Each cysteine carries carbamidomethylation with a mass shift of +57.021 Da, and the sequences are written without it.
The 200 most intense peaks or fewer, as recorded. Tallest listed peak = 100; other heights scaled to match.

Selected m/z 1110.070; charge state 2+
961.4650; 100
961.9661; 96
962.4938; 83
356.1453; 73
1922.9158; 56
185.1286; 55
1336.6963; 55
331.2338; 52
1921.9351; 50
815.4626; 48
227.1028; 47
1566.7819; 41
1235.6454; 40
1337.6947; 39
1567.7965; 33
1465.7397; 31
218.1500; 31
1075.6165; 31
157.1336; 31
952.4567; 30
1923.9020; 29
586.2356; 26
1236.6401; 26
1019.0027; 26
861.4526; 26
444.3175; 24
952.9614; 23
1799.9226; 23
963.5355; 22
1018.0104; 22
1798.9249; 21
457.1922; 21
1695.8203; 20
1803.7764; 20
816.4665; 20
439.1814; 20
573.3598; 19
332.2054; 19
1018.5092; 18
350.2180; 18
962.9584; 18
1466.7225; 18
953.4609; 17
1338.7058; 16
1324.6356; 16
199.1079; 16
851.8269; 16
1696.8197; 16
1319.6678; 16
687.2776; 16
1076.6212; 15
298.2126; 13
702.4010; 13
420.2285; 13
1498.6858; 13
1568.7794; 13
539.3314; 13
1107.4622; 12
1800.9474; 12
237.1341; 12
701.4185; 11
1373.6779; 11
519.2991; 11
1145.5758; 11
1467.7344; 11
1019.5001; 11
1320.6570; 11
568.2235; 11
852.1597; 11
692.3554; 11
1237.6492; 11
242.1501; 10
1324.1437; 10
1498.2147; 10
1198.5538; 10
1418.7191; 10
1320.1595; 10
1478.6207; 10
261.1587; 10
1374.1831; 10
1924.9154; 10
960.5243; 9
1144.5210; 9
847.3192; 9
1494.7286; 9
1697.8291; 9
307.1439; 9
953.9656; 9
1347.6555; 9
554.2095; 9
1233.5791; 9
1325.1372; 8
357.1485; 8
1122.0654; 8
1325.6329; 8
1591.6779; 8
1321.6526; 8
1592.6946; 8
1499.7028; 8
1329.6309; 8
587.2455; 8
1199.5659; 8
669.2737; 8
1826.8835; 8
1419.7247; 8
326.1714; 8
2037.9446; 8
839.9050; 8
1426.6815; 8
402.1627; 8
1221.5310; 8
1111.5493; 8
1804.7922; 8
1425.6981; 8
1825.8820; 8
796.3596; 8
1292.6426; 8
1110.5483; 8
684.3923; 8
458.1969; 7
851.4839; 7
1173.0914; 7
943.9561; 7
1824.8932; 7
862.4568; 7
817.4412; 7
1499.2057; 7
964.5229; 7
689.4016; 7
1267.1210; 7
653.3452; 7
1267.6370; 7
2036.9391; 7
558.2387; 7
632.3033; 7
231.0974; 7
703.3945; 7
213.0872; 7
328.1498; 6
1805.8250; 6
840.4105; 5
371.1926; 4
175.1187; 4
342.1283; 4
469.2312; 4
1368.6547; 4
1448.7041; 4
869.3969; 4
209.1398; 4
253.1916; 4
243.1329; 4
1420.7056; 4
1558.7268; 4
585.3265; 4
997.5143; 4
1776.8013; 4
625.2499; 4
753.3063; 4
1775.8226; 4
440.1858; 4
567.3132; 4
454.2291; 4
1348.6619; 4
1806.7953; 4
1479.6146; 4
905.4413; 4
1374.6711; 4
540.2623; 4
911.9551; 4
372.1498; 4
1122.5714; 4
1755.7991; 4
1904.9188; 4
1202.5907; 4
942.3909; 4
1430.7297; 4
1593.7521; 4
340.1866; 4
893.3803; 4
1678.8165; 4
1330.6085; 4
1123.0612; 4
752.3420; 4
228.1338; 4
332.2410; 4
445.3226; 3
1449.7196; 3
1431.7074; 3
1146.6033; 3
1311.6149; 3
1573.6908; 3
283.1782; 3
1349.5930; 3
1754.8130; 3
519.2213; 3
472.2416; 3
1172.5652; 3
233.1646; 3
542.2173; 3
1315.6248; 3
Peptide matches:
1. ALLPEETETCLFNQEILAK (prob. 99%)
Calculated mass: 2218.1191 Da
Bonds covered: 14 of 18
Protein: Nesprin-1 (SYNE1, Q8NF91)
Observed mass: 2218.125 Da
Residues whose order the peaks leave open: A1-L2, P4-E5, L11-F12, A18-K19
Annotated peaks:
  961.4650 y_16^2
  961.9661 y_16^2 13C
  356.1453 internal-PEE
  185.1286 b_2
  1336.6963 y_11
  331.2338 y_3
  1921.9351 y_16
  815.4626 y_7
  227.1028 internal-PE
  1566.7819 y_13
  1235.6454 y_10
  1337.6947 y_11 13C
  1567.7965 y_13 13C
  1465.7397 y_12
  218.1500 y_2
  1075.6165 y_9
  157.1336 a_2
  952.4567 y_16-H2O^2
  586.2356 internal-PEETE
  1236.6401 y_10 13C
  1019.0027 y_17^2 13C2
  444.3175 y_4
  952.9614 y_16-H2O^2 13C
  1018.0104 y_17^2
  457.1922 internal-PEET
  1695.8203 y_14
  816.4665 y_7 13C
  573.3598 y_5
  1018.5092 y_17^2 13C
  953.4609 y_16-H2O^2 13C2
  1338.7058 y_11 13C2
  199.1079 internal-PE-CO
  1696.8197 y_14 13C
  1319.6678 y_11-NH3
  1076.6212 y_9 13C
  298.2126 b_3
  701.4185 y_6
  1019.5001 y_17^2 13C3
  1237.6492 y_10 13C2
  261.1587 internal-LF
  1144.5210 b_10
  1697.8291 y_14 13C2
  953.9656 y_16-H2O^2 13C3
  357.1485 internal-PEE 13C
  839.9050 y_14-NH3^2
  684.3923 y_6-NH3
  458.1969 internal-PEET 13C
  653.3452 b_6
  231.0974 internal-ET
  213.0872 internal-ET-H2O
  840.4105 y_14-NH3^2 13C
  371.1926 internal-QEI
  469.2312 internal-LPEE
  1448.7041 y_12-NH3
  243.1329 internal-EI
  1775.8226 b_15
  372.1498 internal-NQE
  340.1866 internal-LPE
  445.3226 y_4 13C
  1449.7196 y_12-NH3 13C
  519.2213 internal-FNQE
  233.1646 internal-LF-CO

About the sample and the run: The sample is from Homo sapiens. The sample: material: peripheral blood mononuclear cell nuclear extract; treatment: none (nuclear proteome); extract: nuclear extract, FASP digest; method: label-free, SAX fractionation; fraction: SAX pH 3. Spectra were acquired by HCD fragmentation.